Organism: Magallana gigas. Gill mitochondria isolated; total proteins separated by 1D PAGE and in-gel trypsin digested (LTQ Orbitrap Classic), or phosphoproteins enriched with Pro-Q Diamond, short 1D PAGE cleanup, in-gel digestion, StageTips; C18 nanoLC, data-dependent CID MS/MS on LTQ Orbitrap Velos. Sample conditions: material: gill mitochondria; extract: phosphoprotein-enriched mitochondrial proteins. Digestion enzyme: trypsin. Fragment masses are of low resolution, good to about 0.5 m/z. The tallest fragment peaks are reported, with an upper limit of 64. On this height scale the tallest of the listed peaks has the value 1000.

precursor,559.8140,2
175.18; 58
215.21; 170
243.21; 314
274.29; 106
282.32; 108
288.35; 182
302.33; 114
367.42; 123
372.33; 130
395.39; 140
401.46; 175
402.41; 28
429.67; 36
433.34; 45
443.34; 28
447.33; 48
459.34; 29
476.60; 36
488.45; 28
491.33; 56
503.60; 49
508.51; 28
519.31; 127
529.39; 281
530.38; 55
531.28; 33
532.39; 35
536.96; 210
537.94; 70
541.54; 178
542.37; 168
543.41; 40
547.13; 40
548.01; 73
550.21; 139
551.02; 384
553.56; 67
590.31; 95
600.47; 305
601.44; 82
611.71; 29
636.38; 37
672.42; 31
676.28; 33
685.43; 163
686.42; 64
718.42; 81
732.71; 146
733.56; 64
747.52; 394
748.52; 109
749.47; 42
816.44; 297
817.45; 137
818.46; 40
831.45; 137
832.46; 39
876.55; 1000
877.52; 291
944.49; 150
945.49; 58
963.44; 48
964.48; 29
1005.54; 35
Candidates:
1) LEEFAQLLR (99%)
Mods: none
Error: +0.3 ppm
Intensity explained: 60%
Backbone bonds with an ion: 8 of 8
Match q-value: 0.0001
Precursor neutral mass: 1117.613 Da
Residues the ladder does not order: none
Peak identities:
175.18,y1
215.21,a2
243.21,b2
288.35,y2
372.33,b3
401.46,y3
402.41,y3 M+1
491.33,a4
519.31,b4
529.39,y4
530.38,y4 M+1
551.02,p-18^2
590.31,b5
600.47,y5
601.44,y5 M+1
718.42,b6
747.52,y6
748.52,y6 M+1
831.45,b7
832.46,b7 M+1
876.55,y7
877.52,y7 M+1
944.49,b8
945.49,b8 M+1
1005.54,y8